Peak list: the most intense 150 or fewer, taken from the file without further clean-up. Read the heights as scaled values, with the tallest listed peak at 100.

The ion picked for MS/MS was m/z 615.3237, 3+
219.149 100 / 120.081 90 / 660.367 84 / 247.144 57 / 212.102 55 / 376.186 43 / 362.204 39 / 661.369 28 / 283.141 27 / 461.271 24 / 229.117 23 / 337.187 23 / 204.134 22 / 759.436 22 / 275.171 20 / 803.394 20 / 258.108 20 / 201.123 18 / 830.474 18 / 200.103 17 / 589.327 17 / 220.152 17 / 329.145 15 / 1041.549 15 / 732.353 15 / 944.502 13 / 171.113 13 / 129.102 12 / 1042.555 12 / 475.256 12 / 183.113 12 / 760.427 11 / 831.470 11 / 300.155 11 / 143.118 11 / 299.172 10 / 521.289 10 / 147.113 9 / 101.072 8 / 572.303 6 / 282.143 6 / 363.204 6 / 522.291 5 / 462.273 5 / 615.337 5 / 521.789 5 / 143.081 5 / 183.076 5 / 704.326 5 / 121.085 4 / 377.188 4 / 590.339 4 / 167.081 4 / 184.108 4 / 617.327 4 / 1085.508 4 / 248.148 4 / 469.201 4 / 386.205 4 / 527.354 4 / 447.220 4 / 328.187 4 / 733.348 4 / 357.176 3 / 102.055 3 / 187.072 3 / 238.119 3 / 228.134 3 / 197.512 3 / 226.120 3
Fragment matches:
* 147.113 = y1
* 204.134 = y2
* 275.171 = y3
* 362.204 = y4
* 461.271 = y5
* 589.327 = y6
* 660.367 = y7
* 759.436 = y8
* 830.474 = y9
* 944.502 = y10
* 521.289 = y11 2+
* 247.144 = b2
* 376.186 = b3
* 475.256 = b4
* 617.327 = b6
* 732.353 = b7
* 803.394 = b8
* 1085.508 = b11
* 129.102 = y1-H2O
* 572.303 = y6-NH3
* 219.149 = a2
* 143.081 = int(AA)
* 143.118 = int(VA-CO)
* 171.113 = int(VA)
* 184.108 = int(PN-CO)
* 187.072 = int(AD)
* 200.103 = int(AQ)
* 201.123 = int(VE-CO)
* 212.102 = int(PN)
* 228.134 = int(QV)
* 229.117 = int(VE)
* 258.108 = int(AAD)
* 282.143 = int(EVA-H2O)
* 283.141 = int(APN)
* 299.172 = int(VAQ)
* 300.155 = int(EVA)
* 328.187 = int(VEV)
* 329.145 = int(AADA)
* 357.176 = int(VAAD)
* 386.205 = int(AQVS)
* 101.072 = Q immonium
* 102.055 = E immonium
* 120.081 = F immonium
* 121.085 = F immonium isotope
* 220.152 = a2 isotope
* 248.148 = b2 isotope
* 363.204 = y4 isotope
* 377.188 = b3 isotope
* 462.273 = y5 isotope
* 521.789 = y11 2+ isotope
* 522.291 = y11 2+ 2nd isotope
* 661.369 = y7 isotope
* 831.470 = y9 isotope
Proposed sequence: FVEVAADAPNAVAQVSAGK
Confidence: 99%
Modifications: none | Elemental formula: C81H130N22O27 | Matched intensity: 89% | Order not shown by the fragments: F1-V2

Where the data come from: FLAG immunoprecipitation from cell lysates; reduction with TCEP, alkylation with iodoacetamide, trypsin digestion 16 h at 37 °C, C18 cleanup; LC-MS/MS on Orbitrap, Proteome Discoverer results. Experimental condition: organism: Mycobacterium smegmatis; material: cell lysate immunoprecipitate; treatment: anti-FLAG pull-down; time: 12 h growth. Enzyme used for proteolysis: trypsin. Mass spectrometer: orbitrap. Fragmentation method: HCD.